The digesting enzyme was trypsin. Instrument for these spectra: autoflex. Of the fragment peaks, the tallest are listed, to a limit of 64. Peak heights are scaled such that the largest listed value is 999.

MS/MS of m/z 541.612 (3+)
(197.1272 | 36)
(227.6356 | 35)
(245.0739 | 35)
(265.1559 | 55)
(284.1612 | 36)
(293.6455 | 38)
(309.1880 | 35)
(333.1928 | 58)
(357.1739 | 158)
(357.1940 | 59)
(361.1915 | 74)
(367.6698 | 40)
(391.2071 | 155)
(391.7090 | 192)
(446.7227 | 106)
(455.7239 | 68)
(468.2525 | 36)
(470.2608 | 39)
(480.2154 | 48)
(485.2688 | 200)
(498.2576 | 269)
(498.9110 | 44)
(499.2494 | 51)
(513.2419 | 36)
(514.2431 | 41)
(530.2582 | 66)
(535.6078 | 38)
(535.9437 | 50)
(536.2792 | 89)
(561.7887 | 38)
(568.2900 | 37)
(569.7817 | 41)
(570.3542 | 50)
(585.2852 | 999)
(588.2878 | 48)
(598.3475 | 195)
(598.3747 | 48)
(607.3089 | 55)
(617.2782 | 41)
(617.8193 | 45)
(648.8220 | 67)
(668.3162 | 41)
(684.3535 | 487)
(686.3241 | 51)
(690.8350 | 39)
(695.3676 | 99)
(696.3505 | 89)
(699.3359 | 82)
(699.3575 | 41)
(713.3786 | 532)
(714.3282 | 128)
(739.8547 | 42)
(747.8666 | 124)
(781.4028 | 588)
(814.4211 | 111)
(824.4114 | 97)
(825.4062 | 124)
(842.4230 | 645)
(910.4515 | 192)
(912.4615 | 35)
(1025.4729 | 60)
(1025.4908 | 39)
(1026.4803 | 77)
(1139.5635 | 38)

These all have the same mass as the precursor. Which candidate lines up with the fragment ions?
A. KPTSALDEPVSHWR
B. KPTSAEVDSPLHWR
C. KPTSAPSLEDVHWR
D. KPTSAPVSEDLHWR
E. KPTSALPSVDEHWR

The answer is A.

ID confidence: confident, 99%
Explained peaks: 585.2852: y_4 | 842.4230: b_8 | 781.4028: y_6 | 713.3786: b_7 | 684.3535: y_5 | 498.2576: y_3 | 485.2688: b_5 | 598.3475: b_6 | 910.4515: y_7 | 357.1739: int PTSA | 391.2071: y_6 2+ | 747.8666: y_13 2+ | 825.4062: b_8-NH3 | 814.4211: a_8 | 446.7227: y_7-H2O 2+ | 695.3676: b_7-H2O | 824.4114: b_8-H2O | 696.3505: b_7-NH3 | 536.2792: prec-NH3 3+ iso1 | 699.3359: y_12 2+ | 1026.4803: y_8 iso1 | 361.1915: y_2 | 455.7239: y_7 2+ | 648.8220: y_11 2+ | 1025.4729: y_8 | 357.1940: b_7 2+ | 499.2494: y_13 3+ iso1 | 535.9437: prec-NH3 3+ | 570.3542: a_6 | 498.9110: y_13 3+ | 569.7817: y_9 2+ | 470.2608: int PTSAL | 690.8350: y_12-NH3 2+ | 535.6078: prec-H2O 3+ | 197.1272: int PV | 284.1612: int PVS | 468.2525: b_5-NH3 | 513.2419: y_8 2+ | 245.0739: int DE | 309.1880: b_3-H2O